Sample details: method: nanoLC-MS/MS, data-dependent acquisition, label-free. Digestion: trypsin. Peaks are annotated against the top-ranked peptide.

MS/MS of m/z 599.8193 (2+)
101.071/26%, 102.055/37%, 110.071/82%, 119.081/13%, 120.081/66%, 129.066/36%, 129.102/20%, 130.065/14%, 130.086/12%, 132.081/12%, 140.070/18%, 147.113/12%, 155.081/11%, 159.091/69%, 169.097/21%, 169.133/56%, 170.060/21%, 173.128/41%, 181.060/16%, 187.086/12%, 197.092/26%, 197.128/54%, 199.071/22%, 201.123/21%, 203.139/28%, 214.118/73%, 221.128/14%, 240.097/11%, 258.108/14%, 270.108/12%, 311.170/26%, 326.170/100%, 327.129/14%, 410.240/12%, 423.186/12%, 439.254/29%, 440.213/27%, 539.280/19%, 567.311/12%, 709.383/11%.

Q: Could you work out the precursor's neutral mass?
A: Using (m/z − 1.00728) × 2, the mass is 1197.624 Da.

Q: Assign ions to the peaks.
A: y2 +LA at 203.14; b2 +VN at 214.12; b3 +P at 311.17; b4 +V at 410.24; b5 +E at 539.28; b7 +IG at 709.38; b2-NH3 at 197.09; E immonium at 102.06

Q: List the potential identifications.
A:
- VNPVEIGAESLA (99%)

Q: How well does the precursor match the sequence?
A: By calculation the m/z is 599.8193, which means an error of -0.1 ppm.

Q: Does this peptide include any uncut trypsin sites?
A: No site was missed.

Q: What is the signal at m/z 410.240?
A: The identity of the m/z 410.240 peak is b4: the first 4 residues (VNPV), charge 1+.

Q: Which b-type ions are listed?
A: b2, b3, b4, b5 and b7.